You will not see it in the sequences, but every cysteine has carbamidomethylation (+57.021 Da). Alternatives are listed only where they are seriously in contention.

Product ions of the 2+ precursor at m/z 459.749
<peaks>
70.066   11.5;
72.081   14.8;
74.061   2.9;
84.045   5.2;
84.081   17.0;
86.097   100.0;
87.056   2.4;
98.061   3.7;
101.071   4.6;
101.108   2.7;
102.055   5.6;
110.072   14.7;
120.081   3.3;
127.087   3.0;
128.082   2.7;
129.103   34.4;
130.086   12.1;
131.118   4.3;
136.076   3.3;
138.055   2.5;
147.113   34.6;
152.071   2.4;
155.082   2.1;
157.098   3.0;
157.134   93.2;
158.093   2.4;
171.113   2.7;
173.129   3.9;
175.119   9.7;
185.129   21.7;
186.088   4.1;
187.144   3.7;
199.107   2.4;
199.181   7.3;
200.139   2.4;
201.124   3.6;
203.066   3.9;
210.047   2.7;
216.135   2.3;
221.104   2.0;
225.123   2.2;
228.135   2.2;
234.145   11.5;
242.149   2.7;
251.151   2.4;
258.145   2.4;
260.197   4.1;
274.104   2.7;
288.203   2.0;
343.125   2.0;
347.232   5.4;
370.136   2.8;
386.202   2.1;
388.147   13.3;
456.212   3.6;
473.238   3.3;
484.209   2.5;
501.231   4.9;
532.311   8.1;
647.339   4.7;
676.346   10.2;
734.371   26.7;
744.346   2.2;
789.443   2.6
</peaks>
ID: ALSDANISK 99%
Formula: C38H67N11O15
Calculated mass: 917.4818 Da
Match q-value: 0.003
Taxon: Caenorhabditis elegans
Peak labels:
86.10  imm. L/I
157.13  a2+
147.11  y1+
129.10  y1-H2O+
734.37  y7+
185.13  b2+
84.08  imm. K-NH3
388.15  internal-SDAN
130.09  y1-NH3+
234.15  y2+
532.31  y5+
347.23  y3+
647.34  y6+
186.09  internal-AN
203.07  internal-SD
173.13  internal-LS-CO
201.12  internal-LS
101.11  imm. K
274.10  internal-SDA
200.14  internal-NI-CO
87.06  imm. N
158.09  internal-AN-CO
258.15  y5-NH3++
216.14  y2-H2O+
228.14  internal-NI
386.20  internal-ANIS

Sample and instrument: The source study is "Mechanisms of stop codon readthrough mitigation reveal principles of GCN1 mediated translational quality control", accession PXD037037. The study covers Caenorhabditis elegans and Homo sapiens. Enzyme used for proteolysis: trypsin. The instrument was Q Exactive HF, and the fragmentation method was HCD.